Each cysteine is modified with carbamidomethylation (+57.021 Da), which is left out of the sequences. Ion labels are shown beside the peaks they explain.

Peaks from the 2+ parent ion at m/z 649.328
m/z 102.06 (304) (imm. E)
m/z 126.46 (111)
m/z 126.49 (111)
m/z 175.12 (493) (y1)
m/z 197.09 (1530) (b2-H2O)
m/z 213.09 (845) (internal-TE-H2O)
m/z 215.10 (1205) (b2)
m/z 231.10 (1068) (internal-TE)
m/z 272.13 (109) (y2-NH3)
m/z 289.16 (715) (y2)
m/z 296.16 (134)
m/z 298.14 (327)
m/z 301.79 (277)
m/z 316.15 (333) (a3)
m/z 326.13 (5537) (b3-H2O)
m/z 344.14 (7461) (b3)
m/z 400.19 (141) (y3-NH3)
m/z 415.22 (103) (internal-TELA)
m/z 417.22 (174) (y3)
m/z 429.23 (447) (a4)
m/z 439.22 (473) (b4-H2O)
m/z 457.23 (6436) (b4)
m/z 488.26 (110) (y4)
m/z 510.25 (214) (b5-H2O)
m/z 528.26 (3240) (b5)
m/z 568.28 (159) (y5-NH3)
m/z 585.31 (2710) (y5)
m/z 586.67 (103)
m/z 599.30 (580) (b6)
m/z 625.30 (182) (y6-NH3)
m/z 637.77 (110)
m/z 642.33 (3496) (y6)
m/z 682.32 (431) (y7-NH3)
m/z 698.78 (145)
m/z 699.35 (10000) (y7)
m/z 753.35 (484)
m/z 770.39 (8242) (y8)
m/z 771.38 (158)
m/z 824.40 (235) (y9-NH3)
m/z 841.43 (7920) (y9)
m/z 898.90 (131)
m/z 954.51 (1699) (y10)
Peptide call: (ac)-ATELAAGGPAQNR
Est. probability: 0.99
Mods: acetylation on the N-terminus | Calculated monoisotopic mass: 1296.6422 Da | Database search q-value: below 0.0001 | Source protein: Phospholipase (SMACR_01204, A0A8S8ZX26) | Residues: 2-14 | Precursor neutral mass: 1296.641 Da | Residues the ladder does not order: A1-T2

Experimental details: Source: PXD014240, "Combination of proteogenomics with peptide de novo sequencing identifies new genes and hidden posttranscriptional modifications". Sample species: Sordaria macrospora. Sample conditions: strain: R19027 (wild type); genotype: wild type; genome: PRJNA391581; material: mycelium; time: 7 days; medium: BMM liquid medium; method: trypsin digestion, pH 8. enzyme=trypsin.